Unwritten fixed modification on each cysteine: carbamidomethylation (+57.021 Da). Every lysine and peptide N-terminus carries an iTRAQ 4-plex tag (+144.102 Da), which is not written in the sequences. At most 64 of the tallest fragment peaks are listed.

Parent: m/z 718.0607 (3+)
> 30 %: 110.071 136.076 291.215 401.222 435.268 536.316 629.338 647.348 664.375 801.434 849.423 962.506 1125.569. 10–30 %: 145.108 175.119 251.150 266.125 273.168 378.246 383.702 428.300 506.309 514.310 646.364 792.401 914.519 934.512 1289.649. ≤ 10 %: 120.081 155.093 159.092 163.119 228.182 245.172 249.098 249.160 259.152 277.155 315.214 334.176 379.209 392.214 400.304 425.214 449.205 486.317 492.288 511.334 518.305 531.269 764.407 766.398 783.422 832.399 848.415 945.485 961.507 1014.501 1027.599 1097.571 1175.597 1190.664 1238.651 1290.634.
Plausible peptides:
1. QQLDYGIYIIHQTGSK | 99%
Formula: C92[13C]6H154N24[15N]2O28 | Explained intensity: 85% | Backbone bonds with an ion: 15 of 15 | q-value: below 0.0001 | Order not fixed by the main ion series: none
Assignments: 849.423 = b(6), 536.316 = y(4), 962.506 = b(7), 136.076 = imm(Y), 629.338 = b(4), 647.348 = y(5)-NH3, 110.071 = imm(H), 801.434 = y(6), 435.268 = y(3), 664.375 = y(5), 291.215 = y(1), 1125.569 = b(8), 401.222 = b(2), 145.108 = intact tag, 792.401 = b(5), 646.364 = y(5)-H2O, 273.168 = b(1), 266.125 = int HQ, 514.310 = b(3), 378.246 = y(2), 914.519 = y(7), 934.512 = a(7), 251.150 = int IH, 1238.651 = b(9), 1190.664 = y(9), 249.160 = int IY-CO, 518.305 = y(4)-H2O, 783.422 = y(6)-H2O, 1027.599 = y(8), 449.205 = int LDYG, 486.317 = a(3), 379.209 = int IHQ, 945.485 = b(7)-NH3, 1097.571 = a(8), 764.407 = a(5), 277.155 = int IY, 245.172 = a(1), 392.214 = y(6)-H2O^2, 334.176 = int YGI, 832.399 = b(6)-NH3

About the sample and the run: Source organism: Mus musculus. Recorded for this sample: material: sperm; itraq mix: Cmtm4 knockout and wild type. enzyme=trypsin. The instrument in this experiment was Q Exactive.